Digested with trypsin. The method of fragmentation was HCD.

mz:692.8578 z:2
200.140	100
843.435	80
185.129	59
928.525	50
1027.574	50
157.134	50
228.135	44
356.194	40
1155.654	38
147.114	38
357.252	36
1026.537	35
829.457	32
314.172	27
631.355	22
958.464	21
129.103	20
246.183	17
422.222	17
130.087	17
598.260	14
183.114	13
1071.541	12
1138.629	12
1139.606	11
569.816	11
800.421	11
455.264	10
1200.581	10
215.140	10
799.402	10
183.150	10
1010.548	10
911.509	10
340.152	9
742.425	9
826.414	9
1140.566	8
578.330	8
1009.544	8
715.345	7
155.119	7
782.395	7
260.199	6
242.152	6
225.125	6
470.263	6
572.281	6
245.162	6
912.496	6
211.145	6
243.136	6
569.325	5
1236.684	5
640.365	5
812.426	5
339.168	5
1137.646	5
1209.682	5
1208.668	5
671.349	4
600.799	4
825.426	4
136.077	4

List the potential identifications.
ALEIDPDNRDVK - 0.99

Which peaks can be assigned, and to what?
- y1-H2O+, 129.103
- y1-NH3+, 130.087
- y1+, 147.114
- a2+, 157.134
- b2+, 185.129
- y2+, 246.183
- b3+, 314.172
- y7++, 422.222
- internal PDNRD, 598.260
- y10++, 600.799
- y5+, 631.355
- y7-H2O+, 825.426
- y7-NH3+, 826.414
- y7+, 843.435
- y8+, 958.464
- y9+, 1071.541
- y10+, 1200.581
Likely also present: NIQVVSNRDPLK, 2+, precursor 691.89. Ions: b2+ 228.135, y2+ 260.199, b3+ 356.194, y3+ 357.252, b4+ 455.264, y6+ 742.425, y7+ 829.457, b8+ 911.509, y8+ 928.525, b9+ 1026.537, y10+ 1155.654, b11+ 1236.684